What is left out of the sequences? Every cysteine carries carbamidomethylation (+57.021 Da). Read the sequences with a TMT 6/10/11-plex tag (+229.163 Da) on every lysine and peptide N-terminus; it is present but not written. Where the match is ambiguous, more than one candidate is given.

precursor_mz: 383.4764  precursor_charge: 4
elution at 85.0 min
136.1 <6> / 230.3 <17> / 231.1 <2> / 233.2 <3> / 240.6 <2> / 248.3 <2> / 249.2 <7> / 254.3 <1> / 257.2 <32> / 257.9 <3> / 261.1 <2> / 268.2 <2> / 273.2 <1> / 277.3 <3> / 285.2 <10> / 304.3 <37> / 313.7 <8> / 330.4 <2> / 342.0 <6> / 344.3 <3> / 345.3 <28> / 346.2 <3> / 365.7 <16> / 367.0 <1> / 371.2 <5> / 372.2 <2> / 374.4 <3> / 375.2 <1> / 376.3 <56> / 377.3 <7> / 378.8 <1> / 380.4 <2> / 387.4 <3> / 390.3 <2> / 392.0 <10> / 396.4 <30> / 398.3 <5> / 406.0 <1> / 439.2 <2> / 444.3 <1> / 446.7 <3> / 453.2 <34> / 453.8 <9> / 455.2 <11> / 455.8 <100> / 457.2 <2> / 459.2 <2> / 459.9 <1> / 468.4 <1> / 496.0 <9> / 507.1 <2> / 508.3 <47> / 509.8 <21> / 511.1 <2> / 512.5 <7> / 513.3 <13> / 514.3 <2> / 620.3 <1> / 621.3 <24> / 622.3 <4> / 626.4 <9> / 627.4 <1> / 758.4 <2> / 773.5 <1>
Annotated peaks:
ion	m/z
y5++	455.8
y1	376.3
b2	508.3
y5+++	304.3
b5++	453.2
y2++	257.2
y7+++	396.4
b1	345.3
b3	621.3
b6++	509.8
y2	513.3
y3	626.4
y3++	313.7
y1 isotope	377.3
y6++	512.5
imm Y	136.1
b3 isotope	622.3
y4++	387.4
y2 isotope	514.3
b4	758.4
y3 isotope	627.4
y4	773.5
Peptide: DYLHFIHK, 99%
Modified residues: only the fixed ones | Formula: C68[13C]8H113N15[15N]2O16 | Matched intensity: 74% | Protein match: 40S ribosomal protein S11 (PAPYR_2802, A0ABQ8UUB4) | Species: Paratrimastix pyriformis | Neutral mass: 1529.876 Da

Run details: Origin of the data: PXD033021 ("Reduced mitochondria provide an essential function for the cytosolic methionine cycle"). The material is from Paratrimastix pyriformis. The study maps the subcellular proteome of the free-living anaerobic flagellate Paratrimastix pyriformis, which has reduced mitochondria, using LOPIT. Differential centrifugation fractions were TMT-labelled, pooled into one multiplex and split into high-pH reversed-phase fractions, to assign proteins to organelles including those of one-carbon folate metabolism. Experimental condition: material: cells; tmt channels: differential centrifugation subcellular fractions (LOPIT). Digestion: trypsin. Spectra were acquired by CID fragmentation; the instrument was Orbitrap Fusion. Fragment m/z values are accurate only to about 0.5.